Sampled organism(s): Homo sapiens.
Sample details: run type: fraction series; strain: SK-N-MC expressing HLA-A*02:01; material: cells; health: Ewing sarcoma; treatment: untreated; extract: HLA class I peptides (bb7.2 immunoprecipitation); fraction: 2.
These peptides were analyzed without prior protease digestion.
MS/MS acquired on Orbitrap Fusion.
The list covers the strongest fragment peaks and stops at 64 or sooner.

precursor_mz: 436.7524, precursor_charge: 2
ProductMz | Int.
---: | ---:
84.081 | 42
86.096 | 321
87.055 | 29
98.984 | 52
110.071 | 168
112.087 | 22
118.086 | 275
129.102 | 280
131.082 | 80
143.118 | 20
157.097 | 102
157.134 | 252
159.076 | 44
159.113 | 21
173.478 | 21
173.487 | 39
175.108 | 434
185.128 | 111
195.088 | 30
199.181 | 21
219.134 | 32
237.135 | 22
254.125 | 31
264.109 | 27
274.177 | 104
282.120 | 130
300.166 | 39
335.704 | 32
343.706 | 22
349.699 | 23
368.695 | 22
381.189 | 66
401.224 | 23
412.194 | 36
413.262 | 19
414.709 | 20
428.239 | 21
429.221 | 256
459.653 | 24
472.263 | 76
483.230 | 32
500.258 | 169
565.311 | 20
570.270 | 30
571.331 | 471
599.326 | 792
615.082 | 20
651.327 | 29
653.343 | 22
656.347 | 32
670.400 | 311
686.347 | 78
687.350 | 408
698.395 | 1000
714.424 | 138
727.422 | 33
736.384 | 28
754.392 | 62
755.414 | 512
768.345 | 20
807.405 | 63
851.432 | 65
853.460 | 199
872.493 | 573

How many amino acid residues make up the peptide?
9 amino acid residues.

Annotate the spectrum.
y1 = 118.086, y2 = 175.108, y3 = 274.177, y7 = 714.424, b2 = 159.076, b4 = 429.221, b5 = 500.258, b6 = 599.326, b6++ = 300.166, b7 = 698.395, b7++ = 349.699, b8 = 755.414, y2-H2O = 157.097, b4-NH3 = 412.194, b5-NH3 = 483.230, a2 = 131.082, a4 = 401.224, a5 = 472.263, a6 = 571.331, a7 = 670.400, a8 = 727.422, p-NH3++ = 428.239, p = 872.493, imm(N) = 87.055, imm(R-NH3) = 112.087

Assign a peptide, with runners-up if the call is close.
SANRAVVGV (99%)

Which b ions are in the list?
b2, b4, b5, b6, b7 and b8.

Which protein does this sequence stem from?
Large ribosomal subunit protein uL2 (RPL8, P62917), residues 160 to 168.